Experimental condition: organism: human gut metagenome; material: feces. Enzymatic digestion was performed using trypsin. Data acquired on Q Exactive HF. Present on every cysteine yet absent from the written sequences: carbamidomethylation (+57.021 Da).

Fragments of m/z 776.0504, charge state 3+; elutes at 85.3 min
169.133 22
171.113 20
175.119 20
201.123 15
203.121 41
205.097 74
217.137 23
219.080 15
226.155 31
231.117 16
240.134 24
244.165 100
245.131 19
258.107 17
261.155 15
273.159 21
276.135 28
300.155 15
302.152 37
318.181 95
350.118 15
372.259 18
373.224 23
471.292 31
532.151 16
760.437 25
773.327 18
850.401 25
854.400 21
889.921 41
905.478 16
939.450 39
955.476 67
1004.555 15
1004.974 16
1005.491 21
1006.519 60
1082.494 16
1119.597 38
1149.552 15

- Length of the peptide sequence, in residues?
  The peptide is 20 residues long.

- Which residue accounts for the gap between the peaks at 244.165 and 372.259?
  A gap of 128.094 fits lysine (K), residue mass 128.095.

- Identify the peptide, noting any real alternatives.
  FGLMVADDDDKITEFQEKPK [99%]

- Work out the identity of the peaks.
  [(244.17, "y2"), (318.18, "b3"), (205.10, "b2"), (1006.52, "y8"), (203.12, "int(MV-28)"), (889.92, "y15(2+)"), (939.45, "y16(2+)"), (1119.60, "y9"), (302.15, "int(GLM)"), (226.16, "y2-18"), (276.14, "int(FQ)"), (217.14, "int(LM-28)"), (854.40, "y14(2+)"), (171.11, "int(GL)"), (245.13, "int(LM)"), (372.26, "y3"), (258.11, "int(QE)"), (231.12, "int(MV)"), (1004.97, "y17(2+)"), (905.48, "y7")]

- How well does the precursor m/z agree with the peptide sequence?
  Computed m/z 776.0472, giving +4.1 ppm error.

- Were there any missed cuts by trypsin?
  Cleavage did not occur after K11; the total is 1.

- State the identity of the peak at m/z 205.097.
  The ion b2 accounts for m/z 205.097: the first 2 residues (FG), charge 1+.